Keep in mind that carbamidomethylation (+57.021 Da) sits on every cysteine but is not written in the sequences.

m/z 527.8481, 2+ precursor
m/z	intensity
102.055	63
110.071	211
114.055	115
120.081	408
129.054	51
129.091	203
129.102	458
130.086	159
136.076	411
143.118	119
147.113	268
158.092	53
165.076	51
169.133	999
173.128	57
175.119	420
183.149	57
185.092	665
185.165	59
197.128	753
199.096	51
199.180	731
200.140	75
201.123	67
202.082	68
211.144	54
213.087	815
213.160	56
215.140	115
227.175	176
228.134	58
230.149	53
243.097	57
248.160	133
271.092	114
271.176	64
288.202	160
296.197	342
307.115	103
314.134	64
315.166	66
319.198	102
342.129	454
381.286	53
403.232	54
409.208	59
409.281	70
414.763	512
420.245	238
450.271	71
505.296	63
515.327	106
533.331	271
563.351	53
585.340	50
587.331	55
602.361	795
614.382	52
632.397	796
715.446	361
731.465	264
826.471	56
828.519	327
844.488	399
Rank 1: LLPVVITATK
Assignment confidence: 0.99
Mods: none | Chemical formula: C50H91N11O13 | Monoisotopic mass: 1053.6798 Da | Error: +1.8 ppm | Intensity explained: 35% | Bonds covered: 8 of 9 | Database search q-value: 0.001 | Stretches of unproven order: none
Labelled peaks: y1 147.113, y2 248.160, y3 319.198, y4 420.245, y5 533.331, y6 632.397, y7 731.465, y8 828.519, y8^2+ 414.763, b2 227.175, y1-H2O 129.102, y1-NH3 130.086, y2-H2O 230.149, y6-H2O 614.382, a2 199.180, int. PVV 296.197, int. LPVV 409.281

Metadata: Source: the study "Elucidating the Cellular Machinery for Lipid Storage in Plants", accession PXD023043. Material from Nicotiana benthamiana was analysed. Leaf lysate GFP-Trap affinity capture, SDS elution, stacking-gel concentration, reduction/alkylation, in-gel trypsin digestion; nanoLC (EASY-nLC 1000, PepMap C18) MS/MS on Q Exactive. Digested with trypsin. Spectrometer: Q Exactive.